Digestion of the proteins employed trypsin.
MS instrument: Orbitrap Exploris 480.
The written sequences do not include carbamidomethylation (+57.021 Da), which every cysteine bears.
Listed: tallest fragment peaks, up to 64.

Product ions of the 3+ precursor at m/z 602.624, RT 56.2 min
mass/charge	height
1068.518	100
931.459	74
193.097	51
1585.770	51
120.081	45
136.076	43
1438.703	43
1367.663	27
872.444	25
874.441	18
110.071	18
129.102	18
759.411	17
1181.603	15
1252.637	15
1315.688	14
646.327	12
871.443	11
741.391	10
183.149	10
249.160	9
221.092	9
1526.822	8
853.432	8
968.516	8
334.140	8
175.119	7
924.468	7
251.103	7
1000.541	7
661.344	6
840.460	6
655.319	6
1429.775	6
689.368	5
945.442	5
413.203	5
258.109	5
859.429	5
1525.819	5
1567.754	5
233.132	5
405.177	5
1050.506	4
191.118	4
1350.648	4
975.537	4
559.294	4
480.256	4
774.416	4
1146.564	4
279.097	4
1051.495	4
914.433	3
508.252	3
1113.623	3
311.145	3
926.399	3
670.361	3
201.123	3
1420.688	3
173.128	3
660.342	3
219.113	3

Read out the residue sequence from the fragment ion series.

Precursor: m/z 602.624; charge: 3+; neutral mass: 1804.850 Da.

Take water plus a proton (19.018) as the start and read the y series from the C-terminus:
y1 175.119: +156.101 = R
y? 559.294: +384.175 = a gap, not read here
y? 646.327: +87.033 = S
y? 759.411: +113.084 = L/I
y? 874.441: +115.030 = D
y? 931.459: +57.018 = G
y? 1068.518: +137.059 = H
y? 1181.603: +113.085 = L/I
y? 1252.637: +71.034 = A
y? 1367.663: +115.026 = D
y? 1438.703: +71.040 = A
y? 1585.770: +147.067 = F
How far from the last y ion to MH+? 220.09 = a mass that would fit G + Y

So far the sequence reads <220.09>FADALHGDLS<384.175>R, with masses in place of the unread parts. Read L as L or I.

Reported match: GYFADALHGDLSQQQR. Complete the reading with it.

Gap 220.09 -> GY (220.085)
Gap 384.175 -> QQQ (384.176)
The peptide's calculated mass is 1804.849 Da.

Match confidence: almost certain, 99%
Matched peaks: immonium H = 110.071, immonium F = 120.081, immonium Y = 136.076, int. LS-CO = 173.128, y(1) = 175.119, int. FA-CO = 191.118, a(2) = 193.097, int. LS = 201.123, int. FA = 219.113, b(2) = 221.092, int. ADA = 258.109, int. FAD = 334.140, int. FADA = 405.177, y(4) = 559.294, y(5) = 646.327, y(6) = 759.411, y(7) = 874.441, y(8) = 931.459, y(9)-H2O = 1050.506, y(9)-NH3 = 1051.495, y(9) = 1068.518, y(10) = 1181.603, y(11) = 1252.637, y(12)-NH3 = 1350.648, y(12) = 1367.663, y(13)-H2O = 1420.688, y(13) = 1438.703, y(14)-H2O = 1567.754, y(14) = 1585.770